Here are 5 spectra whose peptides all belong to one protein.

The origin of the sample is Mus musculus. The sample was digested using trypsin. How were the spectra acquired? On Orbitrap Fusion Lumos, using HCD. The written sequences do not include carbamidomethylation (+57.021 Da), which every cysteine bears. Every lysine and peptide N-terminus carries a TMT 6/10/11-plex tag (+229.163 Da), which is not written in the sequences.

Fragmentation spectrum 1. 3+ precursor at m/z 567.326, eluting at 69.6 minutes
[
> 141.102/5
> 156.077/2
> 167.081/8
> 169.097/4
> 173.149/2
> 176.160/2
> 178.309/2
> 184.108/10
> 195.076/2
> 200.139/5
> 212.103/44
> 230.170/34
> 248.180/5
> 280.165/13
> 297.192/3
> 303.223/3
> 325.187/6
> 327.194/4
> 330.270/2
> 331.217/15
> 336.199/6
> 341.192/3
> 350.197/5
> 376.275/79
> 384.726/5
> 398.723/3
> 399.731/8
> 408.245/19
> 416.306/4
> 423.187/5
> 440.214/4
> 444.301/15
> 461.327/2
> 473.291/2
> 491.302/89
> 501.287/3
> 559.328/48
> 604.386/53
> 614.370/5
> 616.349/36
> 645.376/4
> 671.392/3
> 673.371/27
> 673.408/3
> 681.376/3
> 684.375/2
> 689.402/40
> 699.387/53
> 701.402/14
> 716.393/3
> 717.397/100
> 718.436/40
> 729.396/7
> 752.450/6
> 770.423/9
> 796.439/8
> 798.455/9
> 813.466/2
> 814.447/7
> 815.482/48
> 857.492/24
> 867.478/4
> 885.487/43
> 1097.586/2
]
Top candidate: TLDGTPAPNIDK (confidence 99%)
Peak assignments:
717.397,b5
491.302,y2
376.275,y1
604.386,y3
699.387,b5-H2O
559.328,b3
815.482,y5
212.103,internal PN
885.487,b7
689.402,a5
616.349,b4
230.170,intact tag
857.492,a7
408.245,y5^2+
331.217,b1
444.301,b2
701.402,y4-NH3
184.108,internal PN-CO
798.455,y5-NH3
796.439,b6-H2O
399.731,y5-NH3^2+
814.447,b6
325.187,internal PNI
141.102,internal PA-CO
867.478,b7-H2O
169.097,internal PA
416.306,a2
440.214,internal PNID
303.223,a1
473.291,y2-H2O

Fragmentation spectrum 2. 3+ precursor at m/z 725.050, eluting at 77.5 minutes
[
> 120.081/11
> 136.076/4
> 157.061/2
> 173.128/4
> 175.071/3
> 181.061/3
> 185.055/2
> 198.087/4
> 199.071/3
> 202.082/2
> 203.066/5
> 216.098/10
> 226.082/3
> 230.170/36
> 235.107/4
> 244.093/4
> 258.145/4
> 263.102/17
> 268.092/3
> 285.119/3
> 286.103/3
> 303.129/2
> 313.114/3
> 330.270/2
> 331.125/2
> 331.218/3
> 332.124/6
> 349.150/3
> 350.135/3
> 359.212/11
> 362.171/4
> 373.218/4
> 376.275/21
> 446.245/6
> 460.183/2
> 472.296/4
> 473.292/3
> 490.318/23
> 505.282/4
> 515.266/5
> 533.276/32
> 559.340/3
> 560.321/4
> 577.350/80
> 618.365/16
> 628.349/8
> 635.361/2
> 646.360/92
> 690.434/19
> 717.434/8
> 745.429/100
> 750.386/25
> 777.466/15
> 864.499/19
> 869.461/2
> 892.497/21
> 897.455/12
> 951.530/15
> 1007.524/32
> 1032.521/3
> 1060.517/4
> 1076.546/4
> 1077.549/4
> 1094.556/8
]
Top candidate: ESSLVFDSQSSSISNK (confidence 99%)
Peak assignments:
745.429,b5
646.360,b4
577.350,y3
230.170,intact tag
533.276,b3
1007.524,b7
490.318,y2
376.275,y1
892.497,b6
690.434,y4
864.499,y6
263.102,internal FD
618.365,a4
777.466,y5
951.530,y7
359.212,b1
120.081,imm F
216.098,internal SQ
1094.556,b8
717.434,a5
628.349,b4-H2O
332.124,internal FDS-H2O
446.245,b2
515.266,b3-H2O
203.066,internal DS
198.087,internal SQ-H2O
1077.549,b8-H2O 13C
505.282,a3
1076.546,b8-H2O
362.171,internal VFD
560.321,y3-NH3
235.107,internal FD-CO
350.135,internal FDS
313.114,internal DSQ-H2O
473.292,y2-NH3
331.218,a1
285.119,internal SQS-H2O
175.071,internal SS
559.340,y3-H2O
303.129,internal SQS
331.125,internal DSQ
185.055,internal DS-H2O
157.061,internal SS-H2O
202.082,internal SN

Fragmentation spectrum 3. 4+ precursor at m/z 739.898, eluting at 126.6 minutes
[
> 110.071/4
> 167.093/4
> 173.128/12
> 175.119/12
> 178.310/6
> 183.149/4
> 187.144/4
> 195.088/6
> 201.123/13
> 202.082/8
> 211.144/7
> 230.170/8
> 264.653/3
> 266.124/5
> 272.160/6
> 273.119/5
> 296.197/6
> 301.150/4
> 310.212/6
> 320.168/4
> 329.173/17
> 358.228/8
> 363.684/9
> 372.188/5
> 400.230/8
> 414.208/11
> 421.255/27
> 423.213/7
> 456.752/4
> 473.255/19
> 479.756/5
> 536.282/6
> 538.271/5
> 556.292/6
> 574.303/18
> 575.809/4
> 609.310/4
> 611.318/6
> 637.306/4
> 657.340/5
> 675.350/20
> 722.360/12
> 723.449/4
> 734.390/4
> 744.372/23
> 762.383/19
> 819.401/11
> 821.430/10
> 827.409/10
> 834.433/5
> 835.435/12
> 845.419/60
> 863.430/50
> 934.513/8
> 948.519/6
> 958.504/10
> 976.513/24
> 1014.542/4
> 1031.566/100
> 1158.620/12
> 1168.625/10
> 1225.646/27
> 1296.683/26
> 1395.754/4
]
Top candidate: QDTTSTIISIASNVAGHPLVWDFVR (confidence 99%)
Peak assignments:
1031.566,y8
845.419,b6-H2O
863.430,b6
1225.646,y10
421.255,y3
1296.683,y11
976.513,b7
744.372,b5-H2O
675.350,b4
762.383,b5
473.255,b2
574.303,b3
201.123,internal IS
173.128,internal IS-CO
175.119,y1
1158.620,b9-H2O
835.435,a6
722.360,y5
1168.625,y9
958.504,b7-H2O
821.430,y6
934.513,y7
202.082,internal SN
358.228,b1
230.170,intact tag
211.144,internal PL
556.292,b3-H2O
310.212,internal PLV
611.318,internal PLVWD
195.088,internal GH
536.282,y4
948.519,a7
272.160,internal SIA
266.124,internal AGH
273.119,internal ASN
657.340,b4-H2O
834.433,y15^2+
372.188,internal ASNV
167.093,internal GH-CO
1395.754,y12
575.809,y9-H2O^2+
183.149,internal PL-CO
301.150,internal SNV
1014.542,y8-NH3
734.390,a5
110.071,imm H

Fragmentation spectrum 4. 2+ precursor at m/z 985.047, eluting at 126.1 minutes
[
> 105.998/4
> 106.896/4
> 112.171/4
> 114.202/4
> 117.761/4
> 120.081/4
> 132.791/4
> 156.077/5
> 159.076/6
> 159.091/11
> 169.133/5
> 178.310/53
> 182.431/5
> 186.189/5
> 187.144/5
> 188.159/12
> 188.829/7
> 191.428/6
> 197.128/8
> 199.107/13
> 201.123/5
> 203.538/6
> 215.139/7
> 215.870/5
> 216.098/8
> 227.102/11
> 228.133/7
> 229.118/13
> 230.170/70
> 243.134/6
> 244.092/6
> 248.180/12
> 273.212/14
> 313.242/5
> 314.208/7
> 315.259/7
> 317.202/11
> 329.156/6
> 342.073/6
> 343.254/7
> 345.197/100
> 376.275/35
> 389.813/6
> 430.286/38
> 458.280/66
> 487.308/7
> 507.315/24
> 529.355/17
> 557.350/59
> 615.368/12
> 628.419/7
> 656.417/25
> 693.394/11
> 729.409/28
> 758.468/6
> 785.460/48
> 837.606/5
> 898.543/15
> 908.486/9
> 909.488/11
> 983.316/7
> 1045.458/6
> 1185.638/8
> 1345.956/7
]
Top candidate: DLVVELYSQWMK (confidence 99%)
Peak assignments:
345.197,b1
230.170,intact tag
458.280,b2
557.350,b3
785.460,b5
430.286,a2
376.275,y1
656.417,b4
507.315,y2
529.355,a3
898.543,b6
229.118,internal VE
693.394,y3
317.202,a1
159.091,imm W
908.486,y5
216.098,internal SQ
628.419,a4
215.139,internal EL-CO
243.134,internal EL
201.123,internal VE-CO

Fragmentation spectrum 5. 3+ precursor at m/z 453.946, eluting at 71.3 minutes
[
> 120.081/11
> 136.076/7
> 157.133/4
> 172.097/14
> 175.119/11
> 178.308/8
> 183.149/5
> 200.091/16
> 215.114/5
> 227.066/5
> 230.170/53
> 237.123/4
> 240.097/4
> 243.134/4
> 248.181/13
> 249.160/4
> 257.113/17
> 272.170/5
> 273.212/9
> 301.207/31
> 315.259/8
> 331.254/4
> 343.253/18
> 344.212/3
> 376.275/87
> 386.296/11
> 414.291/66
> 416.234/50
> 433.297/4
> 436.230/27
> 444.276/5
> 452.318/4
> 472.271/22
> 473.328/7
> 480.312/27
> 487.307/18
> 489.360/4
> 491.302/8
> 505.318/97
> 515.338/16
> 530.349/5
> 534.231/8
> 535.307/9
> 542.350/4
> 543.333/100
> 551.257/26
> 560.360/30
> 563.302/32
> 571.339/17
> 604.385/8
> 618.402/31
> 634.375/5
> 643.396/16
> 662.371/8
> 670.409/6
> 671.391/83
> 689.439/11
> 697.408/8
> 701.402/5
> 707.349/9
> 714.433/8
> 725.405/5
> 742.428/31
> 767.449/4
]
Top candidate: ALEQALEK (confidence 99%)
Peak assignments:
543.333,b3
505.318,y2
376.275,y1
671.391,b4
414.291,b2
230.170,intact tag
618.402,y3
742.428,b5
301.207,b1
487.307,y2-H2O
643.396,a4
515.338,a3
689.439,y4
386.296,a2
273.212,a1
714.433,a5
725.405,b5-NH3
243.134,internal LE

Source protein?
Aminopeptidase N (Anpep, P97449).

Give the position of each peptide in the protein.
TLDGTPAPNIDK (141-152), ESSLVFDSQSSSISNK (363-378), DLVVELYSQWMK (769-780), QDTTSTIISIASNVAGHPLVWDFVR (856-880), ALEQALEK (935-942).

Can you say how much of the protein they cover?
Covered residues: 73/966 (8%).